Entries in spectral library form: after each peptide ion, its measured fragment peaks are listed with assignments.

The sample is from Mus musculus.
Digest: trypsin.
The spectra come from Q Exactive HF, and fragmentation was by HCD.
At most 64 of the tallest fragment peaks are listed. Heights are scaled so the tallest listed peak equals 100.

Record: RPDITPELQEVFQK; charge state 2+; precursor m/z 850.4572
(1106.557; 100);
(1179.603; 80) [b10];
(590.305; 68) [b10 2+];
(422.241; 67) [y3];
(1278.671; 60) [b11];
(1105.554; 53);
(1425.741; 48) [b12];
(841.951; 47) [prec-NH3 2+];
(369.188; 43) [b3];
(809.415; 39) [b7];
(258.145; 37) [y2-NH3];
(147.113; 31) [y1];
(922.500; 29) [b8];
(583.321; 26) [b5];
(275.172; 25) [y2];
(305.061; 24);
(521.310; 23) [y4];
(514.275; 23);
(254.161; 22) [b2];
(1050.559; 22) [b9];
(276.135; 21) [int. FQ];
(525.784; 21) [b9 2+];
(257.161; 20) [y2-H2O];
(412.220; 19);
(1397.745; 19) [a12];
(212.104; 18);
(274.092; 18);
(1553.798; 17) [b13];
(1250.677; 16) [a11];
(1117.592; 16) [y9];
(461.752; 16) [b8 2+];
(745.314; 15);
(173.129; 15);
(918.460; 15);
(253.178; 14);
(1269.626; 14);
(639.840; 14) [b11 2+];
(482.274; 14) [b4];
(553.783; 14);
(216.098; 13);
(1331.729; 13) [y11];
(204.087; 12);
(841.454; 12) [prec-H2O 2+];
(207.113; 12);
(299.136; 12);
(650.352; 11) [y5];
(398.168; 11);
(1151.601; 11) [a10];
(240.135; 11);
(387.203; 11);
(258.109; 11) [int. QE];
(1370.668; 10);
(709.397; 10);
(230.114; 10) [int. QE-CO];
(201.124; 10);
(311.172; 9);
(405.212; 9) [b7 2+];
(430.231; 9);
(167.082; 9);
(820.933; 8);
(840.887; 8);
(1439.681; 8);
(1446.754; 8) [y12];
(715.480; 8)
Est. probability: 99%

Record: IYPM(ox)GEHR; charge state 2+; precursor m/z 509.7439
(371.669; 100) [y6 2+];
(678.333; 66) [y6-CH4SO];
(249.160; 50) [a2];
(742.331; 48) [y6];
(209.762; 44);
(209.790; 43);
(209.801; 29);
(339.670; 28) [y6-CH4SO 2+];
(498.243; 23) [y4];
(645.276; 20) [y5];
(209.779; 20);
(581.279; 16) [y5-CH4SO];
(175.119; 13) [y1];
(209.814; 12);
(453.201; 10) [y7 2+];
(305.054; 10);
(245.096; 9) [int. PM(ox)];
(178.054; 9);
(312.178; 9) [y2];
(362.664; 8) [y6-H2O 2+];
(210.026; 8);
(209.744; 8);
(445.242; 7);
(277.155; 6) [b2];
(209.730; 6);
(373.208; 5);
(800.536; 5);
(305.071; 5);
(410.141; 5);
(650.302; 5);
(181.097; 4);
(286.105; 4);
(227.103; 4);
(260.398; 4);
(421.309; 4);
(404.787; 4);
(164.392; 4);
(291.468; 4);
(191.159; 4)
Est. probability: 99%

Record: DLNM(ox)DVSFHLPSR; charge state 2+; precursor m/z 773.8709
(373.209; 100);
(359.204; 93) [y3];
(996.495; 83);
(210.268; 74);
(843.448; 68) [y7];
(173.092; 53);
(210.253; 49);
(201.087; 42);
(472.288; 40) [y4];
(175.119; 37) [y1];
(210.280; 35);
(201.124; 33) [a2];
(1272.610; 31);
(147.113; 31);
(942.516; 29) [y8];
(1057.544; 28) [y9];
(609.347; 25) [y5];
(227.103; 25);
(210.288; 24);
(1125.532; 24);
(210.296; 23);
(786.356; 23);
(756.414; 20) [y6];
(443.219; 20);
(848.407; 19);
(1062.509; 19);
(249.124; 17);
(498.749; 16);
(232.108; 16);
(343.161; 16) [b3];
(210.305; 15);
(241.061; 15);
(1075.450; 15) [b9];
(221.129; 15);
(159.092; 15);
(244.166; 14);
(229.118; 14) [b2];
(305.052; 14);
(155.082; 14);
(158.061; 14);
(258.087; 13);
(659.812; 13) [y11 2+];
(199.108; 12);
(600.288; 12);
(687.288; 12);
(276.099; 12);
(602.791; 11) [y10 2+];
(258.145; 11);
(486.294; 11);
(302.135; 11) [int. DVS];
(277.118; 11);
(183.149; 10);
(276.155; 10);
(798.379; 10);
(1140.576; 10) [y10-CH4SO];
(742.371; 9) [prec-CH4SO 2+ 13C];
(949.440; 9);
(377.114; 9) [int. NM(ox)D];
(210.314; 9);
(741.872; 8) [prec-CH4SO 2+];
(178.053; 8);
(641.337; 8);
(210.233; 8);
(1124.534; 8) [b10-CH4SO]
Est. probability: 99%